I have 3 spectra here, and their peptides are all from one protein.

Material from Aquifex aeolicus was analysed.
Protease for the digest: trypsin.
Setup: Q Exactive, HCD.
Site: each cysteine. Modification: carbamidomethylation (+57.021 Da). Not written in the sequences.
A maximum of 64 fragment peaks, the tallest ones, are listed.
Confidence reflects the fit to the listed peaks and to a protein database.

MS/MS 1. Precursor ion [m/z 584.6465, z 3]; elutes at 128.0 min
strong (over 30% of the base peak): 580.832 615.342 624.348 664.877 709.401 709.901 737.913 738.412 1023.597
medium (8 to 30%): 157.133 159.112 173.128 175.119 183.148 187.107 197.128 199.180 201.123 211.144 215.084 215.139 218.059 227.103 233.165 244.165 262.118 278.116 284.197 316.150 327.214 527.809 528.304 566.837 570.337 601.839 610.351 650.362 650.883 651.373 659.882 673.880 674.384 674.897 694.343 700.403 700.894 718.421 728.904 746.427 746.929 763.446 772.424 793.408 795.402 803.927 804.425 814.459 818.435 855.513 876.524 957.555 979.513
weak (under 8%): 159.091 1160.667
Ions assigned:
m/z 159.112: internal SV-CO
m/z 187.107: internal SV
m/z 218.059: internal GC
m/z 227.103: internal PE
m/z 278.116: y2
m/z 327.214: b3
m/z 580.832: b10++
m/z 615.342: b11-H2O++
m/z 624.348: b11++
m/z 650.362: b6
m/z 664.877: b12-H2O++
m/z 673.880: b12++
m/z 674.384: b12++ isotope
m/z 700.894: b13-NH3++
m/z 709.401: b13++
m/z 709.901: b13++ isotope
m/z 728.904: b14-H2O++
m/z 737.913: b14++
m/z 738.412: b14++ isotope
m/z 763.446: b7
m/z 876.524: b8
m/z 1023.597: b9
m/z 1160.667: b10
Best hit: GIRPPELLFHSVAGCV - very strong, 99%

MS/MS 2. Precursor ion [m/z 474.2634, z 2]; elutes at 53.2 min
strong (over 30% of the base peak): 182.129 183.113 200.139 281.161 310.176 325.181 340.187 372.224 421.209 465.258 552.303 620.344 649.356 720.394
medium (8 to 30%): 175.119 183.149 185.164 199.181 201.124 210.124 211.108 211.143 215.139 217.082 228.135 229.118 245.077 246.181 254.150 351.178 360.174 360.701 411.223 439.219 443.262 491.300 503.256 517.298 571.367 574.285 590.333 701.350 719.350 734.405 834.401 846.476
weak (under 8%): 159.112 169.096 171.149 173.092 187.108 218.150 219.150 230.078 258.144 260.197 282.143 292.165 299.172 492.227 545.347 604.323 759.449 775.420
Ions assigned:
m/z 169.096: internal AP
m/z 183.149: internal PI-CO
m/z 200.139: a2
m/z 210.124: b2-H2O
m/z 211.108: b2-NH3
m/z 211.143: internal PI
m/z 228.135: b2
m/z 281.161: b3-H2O
m/z 282.143: b3-NH3
m/z 292.165: y2-H2O
m/z 299.172: b3
m/z 310.176: y2
m/z 325.181: y5++
m/z 340.187: internal PIE
m/z 360.701: y6++
m/z 411.223: internal APIE
m/z 421.209: y3-H2O
m/z 439.219: y3
m/z 465.258: precursor-H2O++
m/z 491.300: b5-H2O
m/z 552.303: y4
m/z 620.344: b6-H2O
m/z 649.356: y5
m/z 720.394: y6
Best hit: QVAPIEYK - very strong, 99%

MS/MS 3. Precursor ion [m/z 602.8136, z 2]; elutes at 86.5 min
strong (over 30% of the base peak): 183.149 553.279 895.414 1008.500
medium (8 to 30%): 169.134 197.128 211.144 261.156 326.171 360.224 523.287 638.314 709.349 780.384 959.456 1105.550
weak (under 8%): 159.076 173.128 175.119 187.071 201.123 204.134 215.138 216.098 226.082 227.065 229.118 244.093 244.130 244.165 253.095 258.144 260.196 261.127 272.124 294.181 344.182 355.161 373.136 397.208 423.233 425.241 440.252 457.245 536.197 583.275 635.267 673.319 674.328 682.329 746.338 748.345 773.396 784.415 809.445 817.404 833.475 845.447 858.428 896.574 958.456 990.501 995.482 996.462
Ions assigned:
m/z 159.076: internal DA-CO
m/z 169.134: a2
m/z 183.149: internal PI-CO
m/z 187.071: internal DA
m/z 197.128: b2
m/z 201.123: internal ID-CO
m/z 204.134: y2
m/z 211.144: internal PI
m/z 229.118: internal ID
m/z 244.130: y3-NH3
m/z 261.156: y3
m/z 326.171: internal PID
m/z 360.224: y4
m/z 373.136: internal DAAD
m/z 397.208: internal PIDA
m/z 425.241: b4
m/z 523.287: y5
m/z 553.279: y11++
m/z 583.275: internal PIDAAD
m/z 638.314: y6
m/z 709.349: y7
m/z 780.384: y8
m/z 895.414: y9
m/z 1008.500: y10
m/z 1105.550: y11
Best hit: VPIDAADYVGGK - very strong, 99%

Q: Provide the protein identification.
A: OsmC family peroxiredoxin (aq_1515, O67481).

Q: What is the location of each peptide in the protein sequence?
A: VPIDAADYVGGK (23-34), GIRPPELLFHSVAGCV (37-52), QVAPIEYK (127-134).

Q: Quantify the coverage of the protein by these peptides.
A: The sequence coverage is 36 of 138 residues, equal to 26%.